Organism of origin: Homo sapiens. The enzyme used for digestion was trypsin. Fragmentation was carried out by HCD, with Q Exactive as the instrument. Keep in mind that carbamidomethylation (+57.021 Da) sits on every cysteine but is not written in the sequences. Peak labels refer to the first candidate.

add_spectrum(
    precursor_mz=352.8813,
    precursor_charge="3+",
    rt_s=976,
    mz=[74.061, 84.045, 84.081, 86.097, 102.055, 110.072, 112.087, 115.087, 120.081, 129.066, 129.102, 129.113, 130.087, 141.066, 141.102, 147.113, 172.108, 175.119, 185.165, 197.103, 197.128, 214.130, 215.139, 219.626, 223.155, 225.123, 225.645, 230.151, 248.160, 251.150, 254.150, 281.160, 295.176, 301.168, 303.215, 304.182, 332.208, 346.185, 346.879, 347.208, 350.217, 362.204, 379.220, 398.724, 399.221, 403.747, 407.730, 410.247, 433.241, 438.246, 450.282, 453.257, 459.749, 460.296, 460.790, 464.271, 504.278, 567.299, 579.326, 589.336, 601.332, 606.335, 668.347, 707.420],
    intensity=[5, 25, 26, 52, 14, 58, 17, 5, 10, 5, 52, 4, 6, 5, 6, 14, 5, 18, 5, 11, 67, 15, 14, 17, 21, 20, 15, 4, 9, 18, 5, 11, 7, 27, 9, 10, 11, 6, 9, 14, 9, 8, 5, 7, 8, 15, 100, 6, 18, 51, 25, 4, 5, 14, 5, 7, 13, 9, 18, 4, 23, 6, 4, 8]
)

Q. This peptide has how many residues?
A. 8 residues long.

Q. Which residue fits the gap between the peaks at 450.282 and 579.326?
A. Here the gap is 129.044, a match for glutamate (E) with its residue mass of 129.043.

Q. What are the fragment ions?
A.
mz,ion
84.045,immonium E-H2O
84.081,immonium K-NH3
86.097,immonium L/I
102.055,immonium E
110.072,immonium H
112.087,immonium R-NH3
120.081,immonium F
129.113,immonium R
175.119,y1
223.155,a2
225.645,y3²⁺
251.150,b2
281.160,y4-H2O²⁺
295.176,b5-H2O²⁺
303.215,y2
304.182,b5²⁺
332.208,b3-H2O
346.879,p-H2O³⁺
347.208,p-NH3³⁺
350.217,b3
403.747,y6²⁺
450.282,y3
504.278,int VKEF
579.326,y4
707.420,y5

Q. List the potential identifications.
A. HIVKEFKR
P(correct): 99%
Other candidates: n/a

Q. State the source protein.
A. Stress-70 protein, mitochondrial (HSPA9, P38646), residues 285 to 292.

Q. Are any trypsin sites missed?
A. Cleavage did not occur after K4 and K7; the total is 2.